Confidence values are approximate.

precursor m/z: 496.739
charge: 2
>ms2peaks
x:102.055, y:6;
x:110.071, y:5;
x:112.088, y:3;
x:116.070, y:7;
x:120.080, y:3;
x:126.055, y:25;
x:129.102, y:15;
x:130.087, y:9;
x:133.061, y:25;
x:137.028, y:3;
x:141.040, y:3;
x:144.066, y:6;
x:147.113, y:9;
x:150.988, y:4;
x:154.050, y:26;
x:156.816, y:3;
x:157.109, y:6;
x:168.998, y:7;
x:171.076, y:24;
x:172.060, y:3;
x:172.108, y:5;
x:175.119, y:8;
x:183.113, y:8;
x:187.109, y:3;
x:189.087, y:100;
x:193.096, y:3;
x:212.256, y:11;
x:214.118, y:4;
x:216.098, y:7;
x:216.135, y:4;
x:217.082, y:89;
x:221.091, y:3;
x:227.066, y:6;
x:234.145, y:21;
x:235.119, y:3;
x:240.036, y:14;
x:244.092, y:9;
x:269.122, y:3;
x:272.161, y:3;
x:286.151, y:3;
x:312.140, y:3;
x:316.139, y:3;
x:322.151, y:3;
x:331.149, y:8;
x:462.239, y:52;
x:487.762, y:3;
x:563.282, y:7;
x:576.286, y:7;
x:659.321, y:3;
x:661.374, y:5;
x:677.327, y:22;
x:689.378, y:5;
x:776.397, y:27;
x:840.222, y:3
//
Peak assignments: [(189.087, "a2"), (217.082, "b2"), (462.239, "y4"), (776.397, "y7"), (677.327, "y6"), (234.145, "y2"), (129.102, "y1-H2O"), (130.087, "y1-NH3"), (147.113, "y1"), (216.098, "int(NT)"), (563.282, "y5"), (102.055, "imm. E"), (214.118, "int(VN)"), (216.135, "y2-H2O"), (659.321, "y6-H2O")]
Candidate sequences:
  SEVNTPMSK (0.99)
Theoretical neutral mass: 991.4644 Da | Bonds covered: 6 of 8 | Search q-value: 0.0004 | Source protein: Valine--tRNA ligase (valS, Q05873) | Taxon: Bacillus subtilis | Order not shown by the fragments: S1-E2, P6-M7

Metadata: Derived from Bacillus subtilis subsp. subtilis str. 168. The sample: strain: 168. Proteins were cut into peptides with trypsin. The mass spectrometer used for acquisition was Q Exactive.